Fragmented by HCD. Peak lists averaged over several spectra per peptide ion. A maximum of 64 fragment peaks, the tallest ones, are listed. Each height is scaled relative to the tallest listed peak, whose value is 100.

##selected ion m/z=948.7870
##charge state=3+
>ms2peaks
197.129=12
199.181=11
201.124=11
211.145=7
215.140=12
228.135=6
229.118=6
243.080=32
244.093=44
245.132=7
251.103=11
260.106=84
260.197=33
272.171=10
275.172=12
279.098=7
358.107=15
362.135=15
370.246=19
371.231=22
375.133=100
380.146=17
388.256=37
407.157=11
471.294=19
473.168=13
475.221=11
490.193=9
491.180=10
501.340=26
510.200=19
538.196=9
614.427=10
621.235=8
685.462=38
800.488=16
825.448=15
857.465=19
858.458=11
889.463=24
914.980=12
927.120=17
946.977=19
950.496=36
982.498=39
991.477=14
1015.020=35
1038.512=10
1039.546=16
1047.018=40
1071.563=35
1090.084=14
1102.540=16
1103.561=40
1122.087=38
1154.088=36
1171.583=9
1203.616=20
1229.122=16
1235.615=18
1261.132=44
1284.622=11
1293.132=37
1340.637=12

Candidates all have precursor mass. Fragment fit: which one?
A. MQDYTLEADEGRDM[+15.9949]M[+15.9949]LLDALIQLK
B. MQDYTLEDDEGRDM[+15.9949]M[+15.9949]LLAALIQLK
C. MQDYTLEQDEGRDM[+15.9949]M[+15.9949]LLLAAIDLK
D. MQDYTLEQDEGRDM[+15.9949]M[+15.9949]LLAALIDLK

Choice A, MQDYTLEADEGRDM[+15.9949]M[+15.9949]LLDALIQLK. b and y ions matched to peaks: 16 for A, 14 for B, 10 for C and 10 for D.

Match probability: 99%
Explained peaks: 375.133 (b3), 260.106 (b2), 244.093 (QD internal), 1103.561 (y19^2), 1047.018 (y18^2), 982.498 (y17^2), 685.462 (y6), 1122.087 (y20-64^2), 388.256 (y3), 950.496 (y17-64^2), 1154.088 (y20^2), 1071.563 (y19-64^2), 1015.020 (y18-64^2), 260.197 (y2), 243.080 (b2-17), 501.340 (y4), 889.463 (y15^2), 371.231 (y3-17), 1203.616 (y21-64^2), 510.200 (a4), 857.465 (y15-64^2), 370.246 (y3-18), 946.977 (y16^2), 1235.615 (y21^2), 380.146 (DYT internal), 800.488 (y7), 358.107 (b3-17), 362.135 (DYT-18 internal), 197.129 (TL-18 internal), 914.980 (y16-64^2), 215.140 (TL internal), 1284.622 (y22-17^2), 251.103 (DY-28 internal), 201.124 (LD-28 internal), 407.157 (QDY internal), 1038.512 (y18-17^2), 614.427 (y5), 538.196 (b4), 621.235 (b5-18), 279.098 (DY internal), 229.118 (LD internal)